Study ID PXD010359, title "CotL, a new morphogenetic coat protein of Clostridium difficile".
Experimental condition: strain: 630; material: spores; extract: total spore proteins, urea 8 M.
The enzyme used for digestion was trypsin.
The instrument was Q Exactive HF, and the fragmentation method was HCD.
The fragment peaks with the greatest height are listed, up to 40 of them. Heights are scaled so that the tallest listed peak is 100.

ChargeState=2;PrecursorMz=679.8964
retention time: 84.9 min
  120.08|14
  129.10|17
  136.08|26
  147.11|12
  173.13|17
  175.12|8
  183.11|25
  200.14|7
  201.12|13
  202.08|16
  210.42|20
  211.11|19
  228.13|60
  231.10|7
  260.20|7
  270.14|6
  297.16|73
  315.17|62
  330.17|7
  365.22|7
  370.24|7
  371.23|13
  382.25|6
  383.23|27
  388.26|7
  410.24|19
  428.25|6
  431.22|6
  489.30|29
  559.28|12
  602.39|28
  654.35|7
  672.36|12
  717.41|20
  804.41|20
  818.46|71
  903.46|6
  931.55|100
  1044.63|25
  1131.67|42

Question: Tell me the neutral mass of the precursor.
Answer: Multiplying (m/z − 1.00728) by 2 gives a neutral mass of 1357.778 Da.

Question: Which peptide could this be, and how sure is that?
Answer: INSIITDITQLK
Confidence in the match: 99%

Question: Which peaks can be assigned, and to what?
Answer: [(129.10, "y1-H2O"), (147.11, "y1"), (173.13, "SI-CO internal"), (183.11, "SI-H2O internal"), (200.14, "a2"), (201.12, "SI internal"), (202.08, "NS internal"), (211.11, "b2-NH3"), (228.13, "b2"), (260.20, "y2"), (297.16, "b3-H2O"), (315.17, "b3"), (330.17, "ITD internal"), (370.24, "y3-H2O"), (371.23, "y3-NH3"), (388.26, "y3"), (410.24, "b4-H2O"), (428.25, "b4"), (431.22, "TDIT internal"), (489.30, "y4"), (602.39, "y5"), (717.41, "y6"), (818.46, "y7"), (931.55, "y8"), (1044.63, "y9"), (1131.67, "y10")]

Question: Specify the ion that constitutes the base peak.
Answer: m/z 931.55, ion y8, the last 8 residues (ITDITQLK), charge 1+.